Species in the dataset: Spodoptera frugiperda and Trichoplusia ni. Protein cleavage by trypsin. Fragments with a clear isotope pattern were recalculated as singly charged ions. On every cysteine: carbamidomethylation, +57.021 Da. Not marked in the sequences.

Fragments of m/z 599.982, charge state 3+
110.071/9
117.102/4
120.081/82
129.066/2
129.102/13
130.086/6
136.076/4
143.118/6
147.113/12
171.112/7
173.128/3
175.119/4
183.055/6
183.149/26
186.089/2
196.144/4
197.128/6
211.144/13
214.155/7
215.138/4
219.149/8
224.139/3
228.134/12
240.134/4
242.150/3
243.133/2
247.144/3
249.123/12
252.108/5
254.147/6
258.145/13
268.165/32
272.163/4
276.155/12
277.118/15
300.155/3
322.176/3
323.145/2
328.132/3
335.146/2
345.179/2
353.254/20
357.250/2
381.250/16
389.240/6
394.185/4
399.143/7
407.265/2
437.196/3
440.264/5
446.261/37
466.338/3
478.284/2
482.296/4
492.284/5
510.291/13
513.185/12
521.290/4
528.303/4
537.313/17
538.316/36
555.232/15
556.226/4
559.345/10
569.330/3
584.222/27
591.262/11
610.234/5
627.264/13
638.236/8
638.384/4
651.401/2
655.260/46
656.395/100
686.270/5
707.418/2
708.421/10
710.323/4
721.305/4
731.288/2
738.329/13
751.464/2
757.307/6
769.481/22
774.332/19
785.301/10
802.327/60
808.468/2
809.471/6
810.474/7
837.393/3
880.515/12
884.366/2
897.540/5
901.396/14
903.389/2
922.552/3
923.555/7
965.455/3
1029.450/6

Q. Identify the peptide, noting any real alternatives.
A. M[Oxidation]NHNAAFVQLPIGLEK (very high, 99%)

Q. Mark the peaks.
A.
147.113,y1+
276.155,y2+
389.240,y3+
446.261,y4+
559.345,y5+
656.395,y6+
769.481,y7+
897.540,y8+
399.143,b3+
513.185,b4+
584.222,b5+
655.260,b6+
328.132,b6++
802.327,b7+
901.396,b8+
1029.450,b9+
129.102,y1-H2O+
130.086,y1-NH3+
258.145,y2-H2O+
638.384,y6-H2O+
751.464,y7-H2O+
880.515,y8-NH3+
440.264,y8-H2O++
335.146,b3-CH4SO+
591.262,b6-CH4SO+
638.236,b6-NH3+
738.329,b7-CH4SO+
785.301,b7-NH3+
837.393,b8-CH4SO+
884.366,b8-NH3+
965.455,b9-CH4SO+
556.226,a5+
627.264,a6+
774.332,a7+
143.118,internal IG-CO
171.112,internal IG
183.149,internal LP-CO
211.144,internal LP
214.155,internal QL-CO
215.138,internal LE-CO
219.149,internal FV-CO
228.134,internal VQ
242.150,internal QL
243.133,internal LE
247.144,internal FV
252.108,internal NH
268.165,internal PIG
300.155,internal GLE
323.145,internal HNA
381.250,internal LPIG
394.185,internal HNAA
510.291,internal PIGLE
110.071,imm H
120.081,imm F